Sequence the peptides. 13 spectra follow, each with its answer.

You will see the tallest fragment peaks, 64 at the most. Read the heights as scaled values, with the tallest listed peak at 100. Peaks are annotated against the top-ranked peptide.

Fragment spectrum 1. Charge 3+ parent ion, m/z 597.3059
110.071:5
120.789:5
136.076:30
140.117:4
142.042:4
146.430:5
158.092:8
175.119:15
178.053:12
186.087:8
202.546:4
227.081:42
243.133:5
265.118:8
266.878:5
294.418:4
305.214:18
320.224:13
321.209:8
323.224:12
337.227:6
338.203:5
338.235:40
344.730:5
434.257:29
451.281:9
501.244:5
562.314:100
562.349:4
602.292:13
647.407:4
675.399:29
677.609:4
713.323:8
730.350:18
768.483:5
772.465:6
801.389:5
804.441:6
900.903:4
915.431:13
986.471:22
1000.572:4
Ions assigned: 562.31 is b2, 136.08 is Y immonium, 434.26 is b1, 675.40 is b3, 986.47 is y8, 730.35 is y5, 305.21 is tag ion, 175.12 is y1, 915.43 is y7, 602.29 is y4, 713.32 is y5-NH3, 265.12 is int(TY), 186.09 is int(AN), 158.09 is y1-NH3, 804.44 is b4, 243.13 is int(IE), 501.24 is y3, 801.39 is y6, 647.41 is a3
Possible identities:
- [TMTpro]-EQIEANAQTYYR (prob. 99%)
Precursor mass error: -0.5 ppm; Residues the ladder does not order: none

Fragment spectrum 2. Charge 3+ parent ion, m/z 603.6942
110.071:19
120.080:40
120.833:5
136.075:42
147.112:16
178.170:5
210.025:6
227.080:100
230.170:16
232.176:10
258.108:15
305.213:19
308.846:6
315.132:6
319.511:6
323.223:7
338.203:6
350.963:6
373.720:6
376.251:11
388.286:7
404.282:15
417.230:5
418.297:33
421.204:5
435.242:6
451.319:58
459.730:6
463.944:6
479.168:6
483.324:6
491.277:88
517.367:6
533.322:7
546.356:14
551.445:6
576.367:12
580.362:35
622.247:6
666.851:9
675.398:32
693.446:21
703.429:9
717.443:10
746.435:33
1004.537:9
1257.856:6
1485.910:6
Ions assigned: 451.32 is y1, 580.36 is y2, 746.44 is b4, 418.30 is b1, 675.40 is b3, 693.45 is y3, 305.21 is tag ion, 546.36 is b2
Possible identities:
- [TMTpro]-LQEAQELLEK[TMTpro] (prob. 99%)
Precursor mass error: +3.7 ppm; Residues the ladder does not order: Q5-L7

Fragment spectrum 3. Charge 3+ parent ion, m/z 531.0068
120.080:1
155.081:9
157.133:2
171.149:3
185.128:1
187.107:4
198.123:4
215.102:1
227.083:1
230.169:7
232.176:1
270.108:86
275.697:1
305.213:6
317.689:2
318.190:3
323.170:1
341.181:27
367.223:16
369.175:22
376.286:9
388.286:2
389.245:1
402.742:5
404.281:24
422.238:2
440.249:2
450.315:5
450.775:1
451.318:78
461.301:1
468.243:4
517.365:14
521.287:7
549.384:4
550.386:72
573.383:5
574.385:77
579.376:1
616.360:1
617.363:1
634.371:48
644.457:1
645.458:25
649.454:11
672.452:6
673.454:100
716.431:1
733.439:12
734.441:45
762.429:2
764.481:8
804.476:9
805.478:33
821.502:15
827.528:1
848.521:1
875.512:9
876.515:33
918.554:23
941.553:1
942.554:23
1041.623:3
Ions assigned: 673.45 is b4, 270.11 is int(PGD), 451.32 is y1, 574.39 is b3, 550.39 is y2, 645.46 is a4, 404.28 is b1, 918.55 is y6, 942.55 is b7, 369.18 is int(VPGD), 821.50 is y5, 517.37 is b2, 649.45 is y3, 155.08 is int(PG), 376.29 is a1, 804.48 is y5-NH3, 764.48 is y4, 305.21 is tag ion, 402.74 is y5-NH3++, 187.11 is int(DV-CO), 468.24 is int(PGDVV), 1041.62 is b8, 450.78 is y6-H2O++, 275.70 is y2++, 827.53 is b6, 215.10 is int(DV)
Possible identities:
- [TMTpro]-VIGVPGDVVK[TMTpro] (prob. 99%)
Precursor mass error: -1.0 ppm; Residues the ladder does not order: none

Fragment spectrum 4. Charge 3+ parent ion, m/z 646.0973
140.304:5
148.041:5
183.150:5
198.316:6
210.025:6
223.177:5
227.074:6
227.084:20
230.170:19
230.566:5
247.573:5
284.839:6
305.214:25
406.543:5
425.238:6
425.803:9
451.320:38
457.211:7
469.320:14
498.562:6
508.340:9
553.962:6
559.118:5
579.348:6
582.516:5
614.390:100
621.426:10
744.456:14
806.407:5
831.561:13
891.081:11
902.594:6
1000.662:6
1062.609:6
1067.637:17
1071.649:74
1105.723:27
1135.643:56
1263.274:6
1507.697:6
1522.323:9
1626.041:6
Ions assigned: 451.32 is y1, 1105.72 is b5, 305.21 is tag ion, 469.32 is b3++, 831.56 is y5, 621.43 is y3, 425.80 is b2++, 902.59 is y6
Possible identities:
- [TMTpro]-K[TMTpro]LSPAPLGIK[TMTpro] (prob. 99%)
Precursor mass error: -0.1 ppm; Residues the ladder does not order: K1-L2, P6-L7, G8-I9

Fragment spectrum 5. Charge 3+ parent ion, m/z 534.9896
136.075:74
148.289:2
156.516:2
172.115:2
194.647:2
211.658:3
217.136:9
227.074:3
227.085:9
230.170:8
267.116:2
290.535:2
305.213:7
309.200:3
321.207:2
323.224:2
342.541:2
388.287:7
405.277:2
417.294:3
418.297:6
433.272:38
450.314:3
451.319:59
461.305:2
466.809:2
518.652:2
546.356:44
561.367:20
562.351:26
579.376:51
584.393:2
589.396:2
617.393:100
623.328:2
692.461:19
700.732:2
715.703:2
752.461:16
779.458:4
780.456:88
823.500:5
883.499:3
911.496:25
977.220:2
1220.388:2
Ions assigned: 617.39 is b3, 780.46 is b4, 136.08 is Y immonium, 451.32 is y1, 579.38 is y2, 546.36 is b2, 433.27 is b1, 562.35 is y2-NH3, 911.50 is b5, 561.37 is y2-H2O, 692.46 is y3, 752.46 is a4, 305.21 is tag ion, 823.50 is y4, 883.50 is a5, 405.28 is a1, 589.40 is a3
Possible identities:
- [TMTpro]-QLAYMIQK[TMTpro] (prob. 99%)
Precursor mass error: +0.6 ppm; Residues the ladder does not order: none

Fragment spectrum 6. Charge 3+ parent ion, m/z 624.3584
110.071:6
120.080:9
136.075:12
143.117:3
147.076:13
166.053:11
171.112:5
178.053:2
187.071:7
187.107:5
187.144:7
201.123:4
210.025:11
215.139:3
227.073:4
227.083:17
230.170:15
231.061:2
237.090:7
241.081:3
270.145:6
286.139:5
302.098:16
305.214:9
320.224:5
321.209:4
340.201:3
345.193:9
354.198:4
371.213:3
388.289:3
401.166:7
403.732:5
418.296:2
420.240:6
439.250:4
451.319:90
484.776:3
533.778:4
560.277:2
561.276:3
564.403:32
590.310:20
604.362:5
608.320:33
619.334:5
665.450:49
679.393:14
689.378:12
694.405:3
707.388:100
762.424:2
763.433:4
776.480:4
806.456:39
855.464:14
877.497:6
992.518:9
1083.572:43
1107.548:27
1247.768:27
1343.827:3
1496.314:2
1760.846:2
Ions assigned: 707.39 is b4, 451.32 is y1, 665.45 is y3, 806.46 is b5, 608.32 is b3, 564.40 is y2, 1107.55 is b8, 590.31 is b3-H2O, 302.10 is int(ADD), 679.39 is a4, 689.38 is b4-H2O, 992.52 is b7, 305.21 is tag ion, 187.07 is int(AD), 401.17 is int(VADD), 187.14 is int(TI-CO), 877.50 is b6, 420.24 is b1, 171.11 is int(VA), 187.11 is int(SV), 286.14 is int(VAD), 201.12 is int(VT), 143.12 is int(VA-CO), 215.14 is int(TI), 231.06 is int(DD)
Possible identities:
- [TMTpro]-DTSVVADDVTIK[TMTpro] (prob. 99%)
Precursor mass error: -0.6 ppm; Residues the ladder does not order: T2-S3

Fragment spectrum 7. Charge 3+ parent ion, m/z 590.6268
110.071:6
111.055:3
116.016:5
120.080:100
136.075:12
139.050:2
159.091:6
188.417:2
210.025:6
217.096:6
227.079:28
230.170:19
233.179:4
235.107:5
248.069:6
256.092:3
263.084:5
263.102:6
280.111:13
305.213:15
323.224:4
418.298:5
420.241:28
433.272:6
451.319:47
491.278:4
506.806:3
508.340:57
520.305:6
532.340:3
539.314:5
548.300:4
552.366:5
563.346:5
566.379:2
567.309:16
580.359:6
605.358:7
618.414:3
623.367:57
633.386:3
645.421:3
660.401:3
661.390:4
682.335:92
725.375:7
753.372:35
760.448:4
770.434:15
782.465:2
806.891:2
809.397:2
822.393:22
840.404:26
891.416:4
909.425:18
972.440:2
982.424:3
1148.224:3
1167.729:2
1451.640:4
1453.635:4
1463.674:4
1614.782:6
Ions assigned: 120.08 is F immonium, 682.34 is b3, 508.34 is y2, 623.37 is y3, 451.32 is y1, 753.37 is b4, 420.24 is b1, 840.40 is b5, 822.39 is b5-H2O, 567.31 is b2, 770.43 is y4, 305.21 is tag ion, 725.38 is a4, 605.36 is y3-H2O, 248.07 is int(SC[Carbamidomethyl]), 263.10 is int(FD), 235.11 is int(FD-CO), 539.31 is a2, 982.42 is b6-H2O
Possible identities:
- [TMTpro]-DFDASC[Carbamidomethyl]FDGK[TMTpro] (prob. 99%)
Precursor mass error: -0.1 ppm; Residues the ladder does not order: none

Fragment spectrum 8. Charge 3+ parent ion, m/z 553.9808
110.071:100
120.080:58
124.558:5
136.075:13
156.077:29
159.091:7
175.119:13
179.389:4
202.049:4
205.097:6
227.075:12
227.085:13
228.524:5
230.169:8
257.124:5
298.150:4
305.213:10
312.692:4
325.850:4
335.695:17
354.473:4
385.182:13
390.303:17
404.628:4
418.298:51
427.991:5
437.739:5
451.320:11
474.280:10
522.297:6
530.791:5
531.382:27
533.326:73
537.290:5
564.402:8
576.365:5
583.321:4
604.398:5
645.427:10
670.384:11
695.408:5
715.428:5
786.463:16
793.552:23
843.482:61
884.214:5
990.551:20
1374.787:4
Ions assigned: 110.07 is H immonium, 533.33 is b2, 843.48 is y7, 120.08 is F immonium, 418.30 is b1, 990.55 is y8, 390.30 is a1, 335.70 is b3++, 786.46 is y6, 175.12 is y1, 670.38 is b3, 474.28 is y3, 305.21 is tag ion, 159.09 is W immonium, 205.10 is int(FG), 715.43 is y5, 437.74 is b5++, 537.29 is b7++, 257.12 is int(GAQ)
Possible identities:
- [TMTpro]-IDHFGAQLLWR (prob. 99%)
Precursor mass error: -0.7 ppm; Residues the ladder does not order: L9-W10

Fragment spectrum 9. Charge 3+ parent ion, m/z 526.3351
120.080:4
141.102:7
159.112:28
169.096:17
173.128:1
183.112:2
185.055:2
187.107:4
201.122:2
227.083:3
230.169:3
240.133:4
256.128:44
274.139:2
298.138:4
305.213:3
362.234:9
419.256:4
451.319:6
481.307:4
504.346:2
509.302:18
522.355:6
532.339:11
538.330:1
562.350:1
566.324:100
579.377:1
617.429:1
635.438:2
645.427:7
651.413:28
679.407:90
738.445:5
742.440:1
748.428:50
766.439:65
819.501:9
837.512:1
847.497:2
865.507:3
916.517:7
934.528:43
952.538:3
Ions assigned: 532.34 is b2, 645.43 is b3, 451.32 is y1, 522.36 is y2, 419.26 is b1, 305.21 is tag ion, 635.44 is y3, 504.35 is a2, 617.43 is a3
Possible identities:
- [TMTpro]-NLIPAELAK[TMTpro] (prob. 90%)
Precursor mass error: -0.7 ppm; Residues the ladder does not order: P4-E6

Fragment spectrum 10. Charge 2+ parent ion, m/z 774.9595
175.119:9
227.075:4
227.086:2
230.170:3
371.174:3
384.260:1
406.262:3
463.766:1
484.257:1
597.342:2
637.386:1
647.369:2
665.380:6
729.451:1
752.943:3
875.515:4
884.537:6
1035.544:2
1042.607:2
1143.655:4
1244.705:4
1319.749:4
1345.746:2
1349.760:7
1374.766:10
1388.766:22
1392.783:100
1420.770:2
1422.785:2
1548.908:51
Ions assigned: 1548.91 is prec, 175.12 is y1, 884.54 is y7, 665.38 is b4, 875.52 is b6, 1143.66 is y10, 406.26 is b1, 1035.54 is b7, 1042.61 is y9, 647.37 is b4-H2O, 384.26 is y3-NH3, 637.39 is a4
Possible identities:
- [TMTpro]-TTGTPIC[Carbamidomethyl]LLIR (prob. 90%)
Precursor mass error: +0.9 ppm; Residues the ladder does not order: G3-T4, P5-I6

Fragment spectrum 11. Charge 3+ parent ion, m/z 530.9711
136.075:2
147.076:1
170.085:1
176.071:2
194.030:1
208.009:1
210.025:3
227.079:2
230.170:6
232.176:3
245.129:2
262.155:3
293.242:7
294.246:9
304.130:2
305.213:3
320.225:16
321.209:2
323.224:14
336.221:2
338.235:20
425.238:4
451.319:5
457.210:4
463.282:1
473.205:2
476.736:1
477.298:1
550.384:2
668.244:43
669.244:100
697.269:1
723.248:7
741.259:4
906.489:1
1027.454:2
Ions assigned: 451.32 is y1, 305.21 is tag ion, 136.08 is Y immonium, 550.38 is y2, 463.28 is b2
Possible identities:
- [TMTpro]-ASYGTGEAVK[TMTpro] (prob. 90%)
Precursor mass error: +0.3 ppm; Residues the ladder does not order: A1-S2, Y3-A8

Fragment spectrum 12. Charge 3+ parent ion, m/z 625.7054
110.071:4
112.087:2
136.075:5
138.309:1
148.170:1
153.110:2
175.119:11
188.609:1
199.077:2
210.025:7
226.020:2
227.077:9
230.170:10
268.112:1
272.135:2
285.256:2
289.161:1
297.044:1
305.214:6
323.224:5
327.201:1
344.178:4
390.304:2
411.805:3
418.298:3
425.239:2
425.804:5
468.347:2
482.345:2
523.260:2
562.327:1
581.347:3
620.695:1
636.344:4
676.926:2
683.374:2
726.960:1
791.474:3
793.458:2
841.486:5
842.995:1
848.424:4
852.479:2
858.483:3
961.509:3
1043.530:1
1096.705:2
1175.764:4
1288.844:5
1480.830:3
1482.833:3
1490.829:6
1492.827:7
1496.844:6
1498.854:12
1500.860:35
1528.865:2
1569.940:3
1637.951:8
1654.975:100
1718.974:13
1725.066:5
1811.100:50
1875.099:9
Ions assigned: 175.12 is y1, 1875.10 is prec, 305.21 is tag ion, 136.08 is Y immonium, 1288.84 is b6-CH4SO, 425.80 is b2++, 848.42 is y7-CH4SO, 636.34 is y5, 1175.76 is b5-CH4SO, 418.30 is b1, 961.51 is y8-CH4SO, 482.35 is b3++, 272.14 is y2-NH3, 390.30 is a1, 676.93 is b6++, 523.26 is y4, 112.09 is R-NH3 immonium, 289.16 is y2
Possible identities:
- [TMTpro]-LK[TMTpro]LM[Oxidation]EIYANR (prob. 90%)
Precursor mass error: -0.1 ppm; Residues the ladder does not order: M4-E5, Y7-A8

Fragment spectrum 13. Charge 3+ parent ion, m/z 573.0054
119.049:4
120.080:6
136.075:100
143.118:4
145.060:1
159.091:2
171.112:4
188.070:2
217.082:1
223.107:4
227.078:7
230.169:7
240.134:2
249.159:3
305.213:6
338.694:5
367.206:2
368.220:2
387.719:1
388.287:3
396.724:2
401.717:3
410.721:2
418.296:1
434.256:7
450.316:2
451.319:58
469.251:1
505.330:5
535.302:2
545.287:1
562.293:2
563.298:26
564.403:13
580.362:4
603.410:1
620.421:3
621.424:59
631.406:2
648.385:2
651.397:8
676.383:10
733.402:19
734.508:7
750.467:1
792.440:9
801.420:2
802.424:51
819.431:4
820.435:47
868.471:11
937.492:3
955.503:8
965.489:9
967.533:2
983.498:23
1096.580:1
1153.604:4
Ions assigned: 136.08 is Y immonium, 621.42 is y3, 451.32 is y1, 802.42 is b5-H2O, 820.44 is b5, 563.30 is b2, 983.50 is b6, 733.40 is b4, 564.40 is y2, 676.38 is b3, 965.49 is b6-H2O, 792.44 is a5, 955.50 is a6, 734.51 is y4, 434.26 is b1, 305.21 is tag ion, 143.12 is int(LG-CO), 1153.60 is b8, 171.11 is int(LG), 535.30 is a2, 648.39 is a3, 1096.58 is b7, 603.41 is y3-H2O, 545.29 is b2-H2O, 145.06 is int(GS)
Possible identities:
- [TMTpro]-EELGSYLGLK[TMTpro] (prob. 99%)
Precursor mass error: -0.6 ppm; Residues the ladder does not order: none

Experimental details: The proteins had been digested by trypsin. Mass spectrometer used: Orbitrap Exploris 480. Fragments with a clear isotope pattern were recalculated as singly charged ions.